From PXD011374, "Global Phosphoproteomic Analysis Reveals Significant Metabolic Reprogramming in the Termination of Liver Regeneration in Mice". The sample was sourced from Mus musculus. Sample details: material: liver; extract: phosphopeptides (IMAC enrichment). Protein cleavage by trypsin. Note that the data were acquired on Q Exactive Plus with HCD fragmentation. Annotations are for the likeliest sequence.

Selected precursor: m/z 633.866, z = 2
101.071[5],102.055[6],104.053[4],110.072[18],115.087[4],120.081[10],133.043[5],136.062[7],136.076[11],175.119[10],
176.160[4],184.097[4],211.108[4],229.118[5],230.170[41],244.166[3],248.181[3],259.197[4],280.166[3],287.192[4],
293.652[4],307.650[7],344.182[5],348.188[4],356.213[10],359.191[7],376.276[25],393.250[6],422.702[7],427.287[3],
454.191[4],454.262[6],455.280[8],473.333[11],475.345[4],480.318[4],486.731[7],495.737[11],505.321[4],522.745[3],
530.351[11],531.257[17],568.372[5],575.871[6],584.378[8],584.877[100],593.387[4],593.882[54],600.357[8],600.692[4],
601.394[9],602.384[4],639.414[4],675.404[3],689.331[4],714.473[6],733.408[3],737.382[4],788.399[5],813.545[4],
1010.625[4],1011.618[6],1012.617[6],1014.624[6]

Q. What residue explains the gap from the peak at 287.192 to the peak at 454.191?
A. Spacing 166.999 -> serine (S) with phosphorylation, residue mass 166.998.

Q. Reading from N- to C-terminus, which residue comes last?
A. That is lysine (K).

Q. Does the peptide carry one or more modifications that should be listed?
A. Yes, the peptide is modified: a TMT 6/10/11-plex tag on the N-terminus, phosphorylation on S2 and a TMT 6/10/11-plex tag on K8.

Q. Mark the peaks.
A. 584.877 -> precursor-H3PO4++, 230.170 -> tag ion, 376.276 -> y1, 530.351 -> y3, 473.333 -> y2, 356.213 -> b2-H3PO4, 601.394 -> y4, 455.280 -> b3-H3PO4, 714.473 -> y5, 568.372 -> b4-H3PO4, 813.545 -> y6, 737.382 -> b5, 287.192 -> b1, 259.197 -> a1, 454.191 -> b2

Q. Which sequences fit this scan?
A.
  (tmt)-GS(ph)VLAGPK(tmt) (confident)

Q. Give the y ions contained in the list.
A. y1, y2, y3, y4, y5 and y6.